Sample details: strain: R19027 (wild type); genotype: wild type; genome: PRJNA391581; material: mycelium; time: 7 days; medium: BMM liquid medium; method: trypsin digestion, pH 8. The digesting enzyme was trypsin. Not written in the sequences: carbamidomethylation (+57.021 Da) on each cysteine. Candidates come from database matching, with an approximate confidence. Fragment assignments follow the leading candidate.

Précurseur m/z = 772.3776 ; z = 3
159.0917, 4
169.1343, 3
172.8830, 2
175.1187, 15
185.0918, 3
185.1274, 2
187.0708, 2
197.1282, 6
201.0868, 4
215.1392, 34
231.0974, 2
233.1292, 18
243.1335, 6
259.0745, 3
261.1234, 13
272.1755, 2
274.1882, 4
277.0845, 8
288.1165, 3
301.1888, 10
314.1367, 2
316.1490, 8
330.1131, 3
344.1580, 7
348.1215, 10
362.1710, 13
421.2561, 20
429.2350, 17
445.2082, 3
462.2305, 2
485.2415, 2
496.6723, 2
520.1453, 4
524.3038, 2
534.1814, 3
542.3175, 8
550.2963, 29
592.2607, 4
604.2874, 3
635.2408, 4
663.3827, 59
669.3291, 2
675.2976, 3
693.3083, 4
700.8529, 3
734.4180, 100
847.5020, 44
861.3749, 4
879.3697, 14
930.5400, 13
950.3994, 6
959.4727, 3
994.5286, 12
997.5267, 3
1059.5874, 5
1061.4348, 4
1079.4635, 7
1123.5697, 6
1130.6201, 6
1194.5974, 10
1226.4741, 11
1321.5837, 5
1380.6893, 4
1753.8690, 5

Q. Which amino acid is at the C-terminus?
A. R = arginine.

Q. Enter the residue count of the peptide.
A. 20 residues long.

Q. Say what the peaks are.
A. y1 +R at 175.1187, y2 +V at 274.1882, y3 +F at 421.2561, y4 +E at 550.2963, y5 +L at 663.3827, y6 +A at 734.4180, y7 +I at 847.5020, y8 +M(+15.99) at 994.5286, y9 +E at 1123.5697, y10 +A at 1194.5974, y12 +GE at 1380.6893, b2 +EL at 243.1335, b5 +PYT at 604.2874, b12 at 1321.5837, y8-CH4SO at 930.5400, y9-CH4SO at 1059.5874, y10-CH4SO at 1130.6201, b4-H2O at 485.2415, a2 at 215.1392, int. IA at 185.1274, int. GE at 187.0708, int. EA at 201.0868, int. TE at 231.0974, int. PY-CO at 233.1292, int. EM(+15.99)-H2O at 259.0745, int. PY at 261.1234, int. EM(+15.99) at 277.0845, int. ETG at 288.1165, int. AEM(+15.99)-H2O at 330.1131, int. PYT-H2O at 344.1580, int. AEM(+15.99) at 348.1215, int. PYT at 362.1710, int. PYTTE at 592.2607, int. PYTTET at 693.3083

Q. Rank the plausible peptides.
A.
  ELPYTTETGEAEM(+15.99)IALEFVR: 0.99

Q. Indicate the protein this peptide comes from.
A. COP9 signalosome complex subunit 6 (SMACR_07365, A0A8S8ZQD8), residues 195 to 214.

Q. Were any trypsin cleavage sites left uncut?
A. No, none.

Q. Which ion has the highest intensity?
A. At m/z 734.4180 the ion is y6, which denotes the last 6 residues (ALEFVR), charge 1+.

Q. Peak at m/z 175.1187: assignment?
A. That's y1 at m/z 175.1187, in other words the last residue (R), charge 1+.